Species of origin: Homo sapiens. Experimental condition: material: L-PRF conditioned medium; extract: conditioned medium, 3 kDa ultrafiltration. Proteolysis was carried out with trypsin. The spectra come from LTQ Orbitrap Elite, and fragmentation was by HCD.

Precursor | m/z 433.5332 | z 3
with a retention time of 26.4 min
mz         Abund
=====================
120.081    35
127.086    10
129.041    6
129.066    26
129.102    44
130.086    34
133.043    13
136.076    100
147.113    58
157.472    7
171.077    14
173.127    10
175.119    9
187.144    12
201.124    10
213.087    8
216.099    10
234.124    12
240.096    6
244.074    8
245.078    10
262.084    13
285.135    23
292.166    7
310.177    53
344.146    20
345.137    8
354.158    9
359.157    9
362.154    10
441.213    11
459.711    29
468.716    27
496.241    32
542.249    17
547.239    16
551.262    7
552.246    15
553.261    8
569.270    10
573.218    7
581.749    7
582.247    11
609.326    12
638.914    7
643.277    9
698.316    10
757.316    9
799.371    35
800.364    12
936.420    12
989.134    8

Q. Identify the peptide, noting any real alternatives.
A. TNFHTEQMYK (0.99)

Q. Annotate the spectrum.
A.
imm. F: 120.081
y1-H2O: 129.102
y1-NH3: 130.086
imm. Y: 136.076
y1: 147.113
b2: 216.099
int(FH): 285.135
y2-H2O: 292.166
y2: 310.177
int(TEQ): 359.157
y3: 441.213
y7-H2O++: 459.711
y7++: 468.716
y8++: 542.249
y4-H2O: 551.262
y4-NH3: 552.246
y4: 569.270
y5: 698.316
y6: 799.371
y7: 936.420

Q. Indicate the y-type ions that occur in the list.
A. y1, y2, y3, y4, y5, y6, y7 and y8.